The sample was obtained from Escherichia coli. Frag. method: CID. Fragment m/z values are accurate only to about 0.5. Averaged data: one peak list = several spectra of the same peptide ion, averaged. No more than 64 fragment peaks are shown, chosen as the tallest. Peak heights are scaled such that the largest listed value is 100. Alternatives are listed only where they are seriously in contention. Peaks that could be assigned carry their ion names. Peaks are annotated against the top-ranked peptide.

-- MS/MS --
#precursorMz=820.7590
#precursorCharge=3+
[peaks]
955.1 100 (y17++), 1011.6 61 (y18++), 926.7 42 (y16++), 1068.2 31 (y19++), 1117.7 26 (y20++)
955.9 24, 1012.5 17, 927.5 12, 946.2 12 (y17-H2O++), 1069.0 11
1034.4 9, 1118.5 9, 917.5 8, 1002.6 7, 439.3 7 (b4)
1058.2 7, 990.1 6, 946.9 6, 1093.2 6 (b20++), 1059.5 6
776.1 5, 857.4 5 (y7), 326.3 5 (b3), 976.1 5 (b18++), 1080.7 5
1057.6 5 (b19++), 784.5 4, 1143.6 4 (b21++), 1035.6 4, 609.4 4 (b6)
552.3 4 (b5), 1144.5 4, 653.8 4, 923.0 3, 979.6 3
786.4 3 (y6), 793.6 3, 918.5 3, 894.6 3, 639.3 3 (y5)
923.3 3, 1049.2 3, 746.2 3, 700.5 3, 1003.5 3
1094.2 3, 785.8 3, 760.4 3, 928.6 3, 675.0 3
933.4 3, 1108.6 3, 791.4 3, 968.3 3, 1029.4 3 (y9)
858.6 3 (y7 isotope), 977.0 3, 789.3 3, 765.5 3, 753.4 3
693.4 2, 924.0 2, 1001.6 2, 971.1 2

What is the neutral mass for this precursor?
By the relation M = (m/z − 1.00728) × 3, M is 2459.255 Da.

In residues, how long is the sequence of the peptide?
22 amino acid residues.

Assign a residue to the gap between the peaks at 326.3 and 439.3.
Difference 113.0, in line with leucine or isoleucine (L/I) (residue mass 113.1).

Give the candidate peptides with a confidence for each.
1. LLVIIGPC[Carbamidomethyl]SIHDLTAAM[Oxidation]EYATR (0.99)

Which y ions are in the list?
y5, y6, y7, y9, y16, y17, y18, y19 and y20.

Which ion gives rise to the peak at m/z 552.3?
The ion at m/z 552.3 is b5, corresponding to the first 5 residues (LLVII), charge 1+.

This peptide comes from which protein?
Phospho-2-dehydro-3-deoxyheptonate aldolase, Trp-sensitive (aroH, P00887), residues 53 to 74.

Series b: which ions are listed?
b3, b4, b5, b6, b18, b19, b20 and b21.